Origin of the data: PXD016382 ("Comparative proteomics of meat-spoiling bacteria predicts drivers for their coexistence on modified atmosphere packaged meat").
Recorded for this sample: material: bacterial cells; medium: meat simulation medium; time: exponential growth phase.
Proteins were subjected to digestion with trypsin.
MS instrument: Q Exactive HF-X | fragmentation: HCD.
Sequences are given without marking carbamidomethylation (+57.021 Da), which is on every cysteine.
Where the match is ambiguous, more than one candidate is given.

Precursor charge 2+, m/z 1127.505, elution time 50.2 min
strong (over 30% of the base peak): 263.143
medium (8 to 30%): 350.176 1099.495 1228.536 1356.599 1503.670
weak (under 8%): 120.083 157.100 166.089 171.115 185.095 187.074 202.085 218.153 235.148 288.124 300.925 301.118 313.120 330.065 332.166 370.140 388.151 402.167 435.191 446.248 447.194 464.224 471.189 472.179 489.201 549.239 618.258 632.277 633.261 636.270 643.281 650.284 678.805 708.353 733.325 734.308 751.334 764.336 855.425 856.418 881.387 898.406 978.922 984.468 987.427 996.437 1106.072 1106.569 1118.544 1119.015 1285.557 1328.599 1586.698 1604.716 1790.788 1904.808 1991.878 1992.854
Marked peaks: 166.089 y1, 263.143 y2, 350.176 y3, 464.224 y4, 650.284 y6, 751.334 y7, 898.406 y8, 171.115 b2, 708.353 b7, 855.425 b8, 984.468 b9, 1099.495 b10, 1228.536 b11, 1285.557 b12, 643.281 b12^2, 1356.599 b13, 678.805 b13^2, 1503.670 b14, 1604.716 b15, 1790.788 b17, 1991.878 b19, 996.437 b19^2, 332.166 y3-18, 447.194 y4-17, 632.277 y6-18, 633.261 y6-17, 733.325 y7-18, 734.308 y7-17, 881.387 y8-17, 1586.698 b15-18, 987.427 b19-18^2, 1328.599 a13, 157.100 internal SP-28, 185.095 internal SP, 187.074 internal EG, 202.085 internal NS, 288.124 internal TGE, 301.118 internal GEN, 388.151 internal GENS, 402.167 internal TGEN, 435.191 internal FTGE, 120.083 imm F
Likeliest peptide: VAAQNSHFEDEGAFTGENSPF 99%
PTMs: none; Formula: C98H136N26O36; Monoisotopic mass: 2252.9611 Da; Matched intensity: 83%; Bond coverage: 14 of 20; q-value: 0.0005; Source protein: Triosephosphate isomerase (tpiA, A0A1D2K0X9); Species: Brochothrix thermosphacta; Precursor neutral mass: 2252.995 Da; Specificity: one end was not made by the enzyme